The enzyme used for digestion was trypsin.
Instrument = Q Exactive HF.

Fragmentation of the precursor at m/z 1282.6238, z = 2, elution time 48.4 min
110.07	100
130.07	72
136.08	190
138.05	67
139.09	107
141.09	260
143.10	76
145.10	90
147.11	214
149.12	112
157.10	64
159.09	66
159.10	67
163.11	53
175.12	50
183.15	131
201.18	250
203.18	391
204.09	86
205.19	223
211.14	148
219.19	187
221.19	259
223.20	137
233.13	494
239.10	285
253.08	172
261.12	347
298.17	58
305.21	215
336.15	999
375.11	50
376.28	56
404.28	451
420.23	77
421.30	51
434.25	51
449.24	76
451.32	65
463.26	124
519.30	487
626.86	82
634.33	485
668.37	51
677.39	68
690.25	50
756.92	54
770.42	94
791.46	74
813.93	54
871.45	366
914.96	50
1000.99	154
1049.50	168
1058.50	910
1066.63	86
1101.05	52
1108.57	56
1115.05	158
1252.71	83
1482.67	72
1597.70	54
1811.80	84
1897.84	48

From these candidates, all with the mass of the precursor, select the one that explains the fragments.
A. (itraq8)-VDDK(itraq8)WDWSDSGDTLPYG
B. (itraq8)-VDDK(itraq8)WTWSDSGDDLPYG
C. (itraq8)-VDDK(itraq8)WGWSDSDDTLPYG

(itraq8)-VDDK(itraq8)WTWSDSGDDLPYG, candidate B.

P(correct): 99%
Ion assignments: y(2) 239.10; y(3) 336.15; y(4) 449.24; b(1) 404.28; b(2) 519.30; b(3) 634.33; b(4) 1066.63; b(5) 1252.71; b(8)++ 813.93; b(9)++ 871.45; b(10)++ 914.96; b(12)++ 1000.99; b(13)++ 1058.50; b(14)++ 1115.05; b(13)-H2O++ 1049.50; a(1) 376.28; internal-LP-CO 183.15; internal-LP 211.14; internal-PY-CO 233.13; internal-PY 261.12; internal-DSGD 375.11; immonium Y 136.08; immonium W 159.09